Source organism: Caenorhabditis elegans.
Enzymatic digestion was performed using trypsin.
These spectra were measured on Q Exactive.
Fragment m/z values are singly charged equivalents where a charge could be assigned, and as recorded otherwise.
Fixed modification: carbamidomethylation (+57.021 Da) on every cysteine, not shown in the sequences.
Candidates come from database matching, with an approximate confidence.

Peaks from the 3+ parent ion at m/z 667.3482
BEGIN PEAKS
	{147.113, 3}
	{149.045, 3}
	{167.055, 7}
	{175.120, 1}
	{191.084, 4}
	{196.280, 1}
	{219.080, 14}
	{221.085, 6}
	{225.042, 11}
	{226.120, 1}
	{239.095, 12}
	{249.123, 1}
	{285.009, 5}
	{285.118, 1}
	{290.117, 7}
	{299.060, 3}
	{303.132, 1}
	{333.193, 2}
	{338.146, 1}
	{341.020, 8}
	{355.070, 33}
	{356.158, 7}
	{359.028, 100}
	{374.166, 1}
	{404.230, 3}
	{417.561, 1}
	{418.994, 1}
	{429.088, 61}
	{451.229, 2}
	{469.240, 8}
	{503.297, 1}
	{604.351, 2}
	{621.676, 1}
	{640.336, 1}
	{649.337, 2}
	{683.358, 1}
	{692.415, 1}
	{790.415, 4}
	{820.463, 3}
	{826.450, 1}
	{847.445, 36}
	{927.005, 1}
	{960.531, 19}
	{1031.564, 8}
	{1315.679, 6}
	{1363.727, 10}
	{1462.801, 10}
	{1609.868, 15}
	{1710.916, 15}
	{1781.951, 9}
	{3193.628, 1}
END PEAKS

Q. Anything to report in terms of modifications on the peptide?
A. Yes, it is modified: oxidation on M1.

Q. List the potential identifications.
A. M(+15.99)AATFVGNSTAIQELFKR (confidence 0.99)

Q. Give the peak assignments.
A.
- y1, 175.120
- y5, 692.415
- y6, 820.463
- y12, 1363.727
- y13, 1462.801
- y14, 1609.868
- y15, 1710.916
- y16, 1781.951
- y17++, 927.005
- b2, 219.080
- b3, 290.117
- y15-NH3++, 847.445
- b3-CH4SO, 226.120
- a2, 191.084
- int. NST-H2O, 285.118
- int. NST, 303.132
- int. NSTA, 374.166

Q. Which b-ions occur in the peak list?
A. b2 and b3.

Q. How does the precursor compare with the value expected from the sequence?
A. The calculated m/z comes out at 667.3472, for an error of +1.5 ppm.

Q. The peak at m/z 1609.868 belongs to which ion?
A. m/z 1609.868: y14, the last 14 residues (FVGNSTAIQELFKR), charge 1+.